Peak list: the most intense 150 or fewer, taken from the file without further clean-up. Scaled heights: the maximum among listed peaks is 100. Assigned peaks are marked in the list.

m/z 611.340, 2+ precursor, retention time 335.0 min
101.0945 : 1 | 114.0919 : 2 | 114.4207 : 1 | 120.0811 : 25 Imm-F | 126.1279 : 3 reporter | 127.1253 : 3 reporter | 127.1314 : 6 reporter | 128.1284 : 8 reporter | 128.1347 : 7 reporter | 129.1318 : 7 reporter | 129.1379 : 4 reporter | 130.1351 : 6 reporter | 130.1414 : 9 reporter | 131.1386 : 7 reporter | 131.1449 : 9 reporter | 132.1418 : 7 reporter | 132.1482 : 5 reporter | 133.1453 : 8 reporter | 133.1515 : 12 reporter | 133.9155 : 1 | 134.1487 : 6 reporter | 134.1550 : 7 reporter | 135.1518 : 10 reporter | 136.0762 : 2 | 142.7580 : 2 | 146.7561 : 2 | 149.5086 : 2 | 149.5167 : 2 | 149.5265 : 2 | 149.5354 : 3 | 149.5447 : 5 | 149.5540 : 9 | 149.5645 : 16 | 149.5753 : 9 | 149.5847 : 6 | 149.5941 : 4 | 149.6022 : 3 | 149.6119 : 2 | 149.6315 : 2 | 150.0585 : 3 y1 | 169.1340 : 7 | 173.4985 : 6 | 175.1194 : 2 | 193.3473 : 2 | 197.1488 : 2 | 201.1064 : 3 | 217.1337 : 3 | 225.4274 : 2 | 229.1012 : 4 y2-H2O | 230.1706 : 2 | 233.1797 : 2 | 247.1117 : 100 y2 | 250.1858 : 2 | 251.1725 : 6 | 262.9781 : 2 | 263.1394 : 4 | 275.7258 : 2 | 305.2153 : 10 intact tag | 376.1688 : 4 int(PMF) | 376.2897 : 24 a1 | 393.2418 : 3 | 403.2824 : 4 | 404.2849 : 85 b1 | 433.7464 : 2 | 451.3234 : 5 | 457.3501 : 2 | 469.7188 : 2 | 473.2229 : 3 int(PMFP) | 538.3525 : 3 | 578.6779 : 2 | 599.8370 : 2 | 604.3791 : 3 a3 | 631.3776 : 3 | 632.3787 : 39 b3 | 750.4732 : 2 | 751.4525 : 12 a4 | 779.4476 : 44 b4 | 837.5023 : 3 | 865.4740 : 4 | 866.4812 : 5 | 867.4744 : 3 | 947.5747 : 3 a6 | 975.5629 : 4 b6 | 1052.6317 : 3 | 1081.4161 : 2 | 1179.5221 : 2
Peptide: [TMTpro]-VPMFPVPM (confidence 95%)
Elemental formula: C52[13C]7H93N9[15N]2O12S2
Monoisotopic mass: 1220.6622 Da
Explained intensity: 73%
Source protein: Protein transport protein Sec16A (Sec16a, E9QAT4)
Position in protein: 1980-1987
Cleavage: one end was not made by the enzyme
Stretches of unproven order: P2-M3, P5-V6

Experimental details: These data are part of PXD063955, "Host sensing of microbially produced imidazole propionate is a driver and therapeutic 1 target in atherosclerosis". Material from Mus musculus was analysed. Digestion enzyme: trypsin. Precursors were fragmented using HCD; instrument: Orbitrap Fusion.